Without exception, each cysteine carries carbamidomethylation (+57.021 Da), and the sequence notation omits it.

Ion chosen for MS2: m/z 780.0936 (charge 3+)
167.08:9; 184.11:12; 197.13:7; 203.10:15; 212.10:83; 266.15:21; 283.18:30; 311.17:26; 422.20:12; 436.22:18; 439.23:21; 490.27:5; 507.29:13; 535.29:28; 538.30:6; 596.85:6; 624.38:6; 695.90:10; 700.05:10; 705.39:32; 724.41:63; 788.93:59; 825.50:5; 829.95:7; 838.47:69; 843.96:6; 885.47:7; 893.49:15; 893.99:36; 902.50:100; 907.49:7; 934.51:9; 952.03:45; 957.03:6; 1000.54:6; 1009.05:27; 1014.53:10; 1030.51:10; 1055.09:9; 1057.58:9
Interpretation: [-17.0265]-QLPNVQVEGPTPNRPRKQLPS
P(correct): 0.99
Formula: C102H168N32O31 | Calculated mass: 2337.2553 Da | Bonds covered: 11 of 20 | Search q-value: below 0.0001 | Protein match: Cytokine receptor common subunit beta (Csf2rb, P26955) | Neutral mass: 2337.259 Da
Ion assignments: 203.10 is y2 | 825.50 is y7 | 596.85 is y10(2+) | 695.90 is y12(2+) | 724.41 is y13(2+) | 788.93 is y14(2+) | 838.47 is y15(2+) | 902.50 is y16(2+) | 952.03 is y17(2+) | 1009.05 is y18(2+) | 1057.58 is y19(2+) | 705.39 is y19(3+) | 436.22 is b4 | 535.29 is b5 | 829.95 is y15-NH3(2+) | 893.49 is y16-H2O(2+) | 893.99 is y16-NH3(2+) | 1000.54 is y18-NH3(2+) | 197.13 is a2 | 507.29 is a5 | 184.11 is internal-PN-CO | 212.10 is internal-PN | 311.17 is internal-PNV | 439.23 is internal-PNVQ | 538.30 is internal-PNVQV

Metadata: Protease digestion: not performed. Source instrument: Q Exactive.